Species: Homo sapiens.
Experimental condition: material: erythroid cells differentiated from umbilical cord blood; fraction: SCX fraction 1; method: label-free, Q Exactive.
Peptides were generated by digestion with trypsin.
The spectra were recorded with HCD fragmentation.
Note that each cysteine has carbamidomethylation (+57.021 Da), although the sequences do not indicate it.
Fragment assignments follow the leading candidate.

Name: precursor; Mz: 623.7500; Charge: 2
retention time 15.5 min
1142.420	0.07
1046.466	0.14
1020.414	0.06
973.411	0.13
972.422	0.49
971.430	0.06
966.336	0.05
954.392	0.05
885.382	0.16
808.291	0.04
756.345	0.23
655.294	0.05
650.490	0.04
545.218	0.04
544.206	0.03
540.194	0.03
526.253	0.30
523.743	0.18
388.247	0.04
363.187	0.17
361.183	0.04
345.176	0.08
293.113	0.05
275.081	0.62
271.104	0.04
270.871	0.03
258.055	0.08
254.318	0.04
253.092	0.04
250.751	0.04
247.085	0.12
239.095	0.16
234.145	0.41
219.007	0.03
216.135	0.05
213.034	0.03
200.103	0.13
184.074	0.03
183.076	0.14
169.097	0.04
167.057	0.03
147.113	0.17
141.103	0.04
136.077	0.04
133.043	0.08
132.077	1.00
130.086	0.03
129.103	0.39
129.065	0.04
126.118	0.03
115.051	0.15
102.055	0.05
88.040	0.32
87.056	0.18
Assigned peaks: y1 +K 147.113 | y2 +S 234.145 | y3 +E 363.187 | y4 +Y 526.253 | y5 +Q[+0.9840] 655.294 | y6 +T 756.345 | y7 +E 885.382 | y8 +S 972.422 | b2 +NC 275.081 | y1-H2O 129.103 | y1-NH3 130.086 | y2-H2O 216.135 | y3-H2O 345.176 | b2-NH3 258.055 | a1 87.056 | a2 247.085 | internal-Q[+0.9840]Y 293.113 | imm E 102.055 | imm C(cam) 133.043 | imm Y 136.077
Ranking:
1) NCSETQ[+0.9840]YESK	0.99
Modifications: deamidation on Q6
Theoretical neutral mass: 1245.4819 Da
Explained intensity: 53%
Bond coverage: 8 of 9
Protein match: 14-3-3 protein gamma (YWHAG, P61981)
Protein positions: 111-120
Order not shown by the fragments: N1-C2